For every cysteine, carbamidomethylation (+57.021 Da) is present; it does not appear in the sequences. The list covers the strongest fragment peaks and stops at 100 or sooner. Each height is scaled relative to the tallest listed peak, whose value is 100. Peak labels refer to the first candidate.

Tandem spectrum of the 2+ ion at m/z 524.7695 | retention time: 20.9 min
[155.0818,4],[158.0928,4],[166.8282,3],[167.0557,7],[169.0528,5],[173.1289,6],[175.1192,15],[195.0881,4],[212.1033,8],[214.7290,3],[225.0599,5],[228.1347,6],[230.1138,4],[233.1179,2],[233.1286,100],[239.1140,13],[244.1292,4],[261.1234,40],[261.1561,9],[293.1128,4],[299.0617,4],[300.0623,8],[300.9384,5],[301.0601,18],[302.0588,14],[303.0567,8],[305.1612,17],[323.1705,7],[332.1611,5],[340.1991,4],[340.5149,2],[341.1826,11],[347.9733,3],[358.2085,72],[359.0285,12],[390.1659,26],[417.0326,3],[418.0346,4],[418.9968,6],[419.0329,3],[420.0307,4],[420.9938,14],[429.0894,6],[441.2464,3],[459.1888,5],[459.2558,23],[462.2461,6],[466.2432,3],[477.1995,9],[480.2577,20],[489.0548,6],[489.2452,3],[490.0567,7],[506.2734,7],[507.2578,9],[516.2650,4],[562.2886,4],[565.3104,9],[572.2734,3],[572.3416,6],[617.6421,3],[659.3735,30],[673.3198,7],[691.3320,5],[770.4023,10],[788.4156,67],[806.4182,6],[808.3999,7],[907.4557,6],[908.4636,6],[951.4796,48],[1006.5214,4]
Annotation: y2 at 261.1561, y3 at 358.2085, y4 at 459.2558, y5 at 572.3416, y6 at 659.3735, y7 at 788.4156, y8 at 951.4796, b2 at 261.1234, b3 at 390.1659, b4 at 477.1995, b6 at 691.3320, y2-NH3 at 244.1292, y3-H2O at 340.1991, y3-NH3 at 341.1826, y4-H2O at 441.2464, y7-H2O at 770.4023, b4-H2O at 459.1888, b5-H2O at 572.2734, b6-H2O at 673.3198, a2 at 233.1286, internal PN at 212.1033, internal YE at 293.1128
Match: PYESITPNK
Certainty: 0.99
Elemental formula: C47H73N11O16; Error: +0.7 ppm; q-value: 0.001

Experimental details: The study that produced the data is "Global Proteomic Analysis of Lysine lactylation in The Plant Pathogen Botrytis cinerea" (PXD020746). Sample conditions: organism: Botrytis cinerea; strain: B05.10; material: mycelium; genotype: wild type; medium: YEPD; extract: anti-lactyllysine enriched tryptic peptides. Proteins were cut into peptides with trypsin. Spectra were acquired by HCD fragmentation; the instrument was Q Exactive HF.